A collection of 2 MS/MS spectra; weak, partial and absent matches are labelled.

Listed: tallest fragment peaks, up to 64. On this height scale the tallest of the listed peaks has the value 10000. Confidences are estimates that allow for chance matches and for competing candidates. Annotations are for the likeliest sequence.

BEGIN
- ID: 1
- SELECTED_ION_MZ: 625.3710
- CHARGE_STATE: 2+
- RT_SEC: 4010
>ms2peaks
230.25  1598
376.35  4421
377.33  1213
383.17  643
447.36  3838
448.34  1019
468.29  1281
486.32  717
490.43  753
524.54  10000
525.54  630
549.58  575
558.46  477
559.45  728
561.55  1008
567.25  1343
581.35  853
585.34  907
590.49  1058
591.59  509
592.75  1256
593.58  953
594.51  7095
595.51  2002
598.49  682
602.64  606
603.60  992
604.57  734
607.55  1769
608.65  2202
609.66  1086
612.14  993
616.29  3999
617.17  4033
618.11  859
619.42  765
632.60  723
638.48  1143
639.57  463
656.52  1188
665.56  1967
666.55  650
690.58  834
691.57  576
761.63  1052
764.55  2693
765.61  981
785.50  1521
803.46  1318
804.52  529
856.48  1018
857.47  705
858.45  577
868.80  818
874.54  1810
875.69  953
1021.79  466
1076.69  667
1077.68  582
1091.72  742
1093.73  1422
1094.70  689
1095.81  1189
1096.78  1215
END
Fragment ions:
ion	m/z
y1	376.35
y2	447.36
y3	594.51
y4	665.56
y5	764.55
y8++	524.54
b5	486.32
b6	585.34
b7	656.52
b8	803.46
b9	874.54
b5-H2O	468.29
b7-H2O	638.48
b8-H2O	785.50
b9-H2O	856.48
precursor-H2O++	616.29
y1 isotope	377.33
y2 isotope	448.34
y3 isotope	595.51
b7-H2O isotope	639.57
y4 isotope	666.55
y5 isotope	765.61
b8 isotope	804.52
b9-H2O isotope	857.47
b9 isotope	875.69
Ranked matches:
* TTPSVVAFAK(+229.16) 0.99
Theoretical neutral mass: 1248.7281 Da
Bonds covered: 6 of 9
Order not fixed by the main ion series: P3-V5

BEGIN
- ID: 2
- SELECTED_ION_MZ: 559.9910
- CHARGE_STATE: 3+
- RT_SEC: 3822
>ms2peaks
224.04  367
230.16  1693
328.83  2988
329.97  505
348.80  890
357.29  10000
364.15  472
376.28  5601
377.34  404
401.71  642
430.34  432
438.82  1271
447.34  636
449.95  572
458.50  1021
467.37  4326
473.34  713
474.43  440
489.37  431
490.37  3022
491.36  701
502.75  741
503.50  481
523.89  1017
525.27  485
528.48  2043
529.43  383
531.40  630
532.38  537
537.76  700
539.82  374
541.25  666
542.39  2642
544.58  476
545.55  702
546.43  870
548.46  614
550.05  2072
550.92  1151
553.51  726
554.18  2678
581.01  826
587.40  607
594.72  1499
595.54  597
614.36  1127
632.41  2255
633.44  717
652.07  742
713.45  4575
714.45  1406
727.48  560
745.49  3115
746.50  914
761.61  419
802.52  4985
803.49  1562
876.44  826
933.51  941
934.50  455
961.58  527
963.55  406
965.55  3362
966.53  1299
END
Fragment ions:
ion	m/z
y1	376.28
y2	490.37
y3	587.40
y4++	328.83
y5	713.45
y5++	357.29
y6	876.44
y6++	438.82
y7	933.51
y7++	467.37
y8++	523.89
b2	430.34
b3	531.40
b4	632.41
b5	745.49
b6	802.52
b7	965.55
b9++	546.43
b10++	594.72
b11++	652.07
y2-NH3	473.34
y7-H2O++	458.50
b4-H2O	614.36
b5-H2O	727.48
precursor-H2O+++	554.18
y1 isotope	377.34
y2 isotope	491.36
b4 isotope	633.44
y5 isotope	714.45
b5 isotope	746.50
b6 isotope	803.49
y7 isotope	934.50
b7 isotope	966.53
Ranked matches:
* (+229.16)-VTTTIGYGS(-18.01)PNK(+229.16) 0.80

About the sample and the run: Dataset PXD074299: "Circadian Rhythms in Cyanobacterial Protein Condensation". Material from Synechococcus elongatus PCC 7942 = FACHB-805 was analysed. The study asks how the circadian clock controls glycogen metabolism in the cyanobacterium Synechococcus elongatus PCC 7942, focusing on rhythmic condensation of glycogen synthase GlgA. Cells collected at dawn and dusk were separated into insoluble pellet and soluble supernatant fractions, and their proteomes were compared by TMT-labelled quantitative proteomics. The sample: strain: PCC 7942; time: dusk; extract: insoluble pellet fraction. Digest: trypsin. Spectra were acquired by CID fragmentation; the instrument was Orbitrap Fusion Lumos. Fragment m/z values are accurate only to about 0.5.